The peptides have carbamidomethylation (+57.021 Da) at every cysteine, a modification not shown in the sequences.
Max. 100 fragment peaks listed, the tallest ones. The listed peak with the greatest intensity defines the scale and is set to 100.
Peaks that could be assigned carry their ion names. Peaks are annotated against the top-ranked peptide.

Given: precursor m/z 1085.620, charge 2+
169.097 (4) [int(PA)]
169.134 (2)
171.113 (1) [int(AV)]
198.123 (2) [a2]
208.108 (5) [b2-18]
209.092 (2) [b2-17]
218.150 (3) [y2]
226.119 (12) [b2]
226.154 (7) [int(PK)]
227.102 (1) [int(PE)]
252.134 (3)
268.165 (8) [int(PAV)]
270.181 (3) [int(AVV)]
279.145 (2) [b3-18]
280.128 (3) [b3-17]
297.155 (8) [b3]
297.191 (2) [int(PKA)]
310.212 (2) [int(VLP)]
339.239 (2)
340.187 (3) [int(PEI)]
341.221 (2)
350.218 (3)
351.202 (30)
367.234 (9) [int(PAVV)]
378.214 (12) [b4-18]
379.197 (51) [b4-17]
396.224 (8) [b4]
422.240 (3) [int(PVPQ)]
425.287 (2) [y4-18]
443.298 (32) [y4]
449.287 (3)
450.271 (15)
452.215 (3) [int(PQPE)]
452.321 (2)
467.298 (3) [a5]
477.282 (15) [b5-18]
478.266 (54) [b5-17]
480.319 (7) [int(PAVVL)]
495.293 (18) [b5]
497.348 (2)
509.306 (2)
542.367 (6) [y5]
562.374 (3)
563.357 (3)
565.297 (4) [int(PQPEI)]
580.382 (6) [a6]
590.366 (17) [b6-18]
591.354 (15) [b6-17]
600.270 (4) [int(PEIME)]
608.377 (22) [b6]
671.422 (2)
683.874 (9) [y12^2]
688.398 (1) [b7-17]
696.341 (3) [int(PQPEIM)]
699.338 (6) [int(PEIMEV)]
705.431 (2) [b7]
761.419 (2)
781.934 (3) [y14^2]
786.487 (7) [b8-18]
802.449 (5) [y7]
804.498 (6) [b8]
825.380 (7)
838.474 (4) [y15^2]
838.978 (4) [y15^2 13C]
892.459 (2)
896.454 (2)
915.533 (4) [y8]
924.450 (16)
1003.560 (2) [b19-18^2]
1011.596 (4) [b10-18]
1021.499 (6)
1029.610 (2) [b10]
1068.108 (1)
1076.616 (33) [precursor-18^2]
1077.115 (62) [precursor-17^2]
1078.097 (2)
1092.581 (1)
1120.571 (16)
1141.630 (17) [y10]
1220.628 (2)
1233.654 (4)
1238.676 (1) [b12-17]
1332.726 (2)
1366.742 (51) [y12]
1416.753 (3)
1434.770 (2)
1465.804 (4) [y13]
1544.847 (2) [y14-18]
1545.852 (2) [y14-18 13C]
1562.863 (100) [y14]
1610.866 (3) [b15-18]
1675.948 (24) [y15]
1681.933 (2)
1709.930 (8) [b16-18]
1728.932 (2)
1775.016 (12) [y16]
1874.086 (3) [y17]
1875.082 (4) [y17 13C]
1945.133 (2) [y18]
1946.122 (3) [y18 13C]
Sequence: QPAVVLPVPQPEIMEVPKAK (99%)
Elemental formula: C100H168N24O27S
Calculated monoisotopic mass: 2169.2231 Da
Matched intensity: 84%
Species: Homo sapiens
Precursor neutral mass: 2169.225 Da
Order not fixed by the main ion series: Q1-P2, P9-Q10, P11-E12, M14-E15, P17-K18, A19-K20

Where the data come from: Sample organism: Homo sapiens. Breast milk peptide extracts analysed by HPLC-high resolution MS/MS on a Q Exactive instrument; peptides matched to bovine milk proteins. Conditions of this sample: material: breast milk. Fragmentation used: HCD.